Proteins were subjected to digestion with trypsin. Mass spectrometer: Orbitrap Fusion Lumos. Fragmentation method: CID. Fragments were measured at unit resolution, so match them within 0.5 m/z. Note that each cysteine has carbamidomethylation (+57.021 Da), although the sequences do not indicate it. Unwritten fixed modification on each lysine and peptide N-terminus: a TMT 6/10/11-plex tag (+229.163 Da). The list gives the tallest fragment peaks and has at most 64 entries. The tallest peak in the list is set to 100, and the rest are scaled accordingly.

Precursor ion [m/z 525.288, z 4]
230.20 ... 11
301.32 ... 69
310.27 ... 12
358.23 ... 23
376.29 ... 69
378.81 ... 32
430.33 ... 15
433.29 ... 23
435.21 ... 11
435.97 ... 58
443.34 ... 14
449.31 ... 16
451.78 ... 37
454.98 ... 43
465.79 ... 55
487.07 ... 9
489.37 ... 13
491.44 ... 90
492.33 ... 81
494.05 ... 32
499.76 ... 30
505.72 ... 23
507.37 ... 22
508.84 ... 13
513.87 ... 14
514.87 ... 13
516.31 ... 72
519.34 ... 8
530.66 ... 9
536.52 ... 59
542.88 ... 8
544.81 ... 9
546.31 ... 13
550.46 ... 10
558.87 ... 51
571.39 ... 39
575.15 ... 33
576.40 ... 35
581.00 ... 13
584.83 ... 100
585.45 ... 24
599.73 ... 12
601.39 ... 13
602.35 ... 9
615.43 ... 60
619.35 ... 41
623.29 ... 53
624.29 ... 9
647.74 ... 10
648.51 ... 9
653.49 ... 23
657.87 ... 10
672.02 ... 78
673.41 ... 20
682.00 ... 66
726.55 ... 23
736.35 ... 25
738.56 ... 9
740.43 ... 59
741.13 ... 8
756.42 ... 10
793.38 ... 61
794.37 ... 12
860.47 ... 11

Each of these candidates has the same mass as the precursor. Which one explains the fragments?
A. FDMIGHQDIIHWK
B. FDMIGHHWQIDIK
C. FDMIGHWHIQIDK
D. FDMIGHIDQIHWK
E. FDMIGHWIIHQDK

Answer: E
The b and y ions that match come to 14 for A, 16 for B, 16 for C, 14 for D and 25 for E.

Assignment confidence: confident
Assignments: 376.29 (y1+), 491.44 (y2+), 619.35 (y3+), 310.27 (y3++), 756.42 (y4+), 584.83 (y7++), 653.49 (y8++), 682.00 (y9++), 454.98 (y9+++), 738.56 (y10++), 623.29 (b3+), 736.35 (b4+), 793.38 (b5+), 465.79 (b6++), 558.87 (b7++), 615.43 (b8++), 672.02 (b9++), 740.43 (b10++), 358.23 (y1-H2O+), 601.39 (y3-H2O+), 536.52 (y11+++ or b11+++), 624.29 (b3+ isotope), 794.37 (b5+ isotope)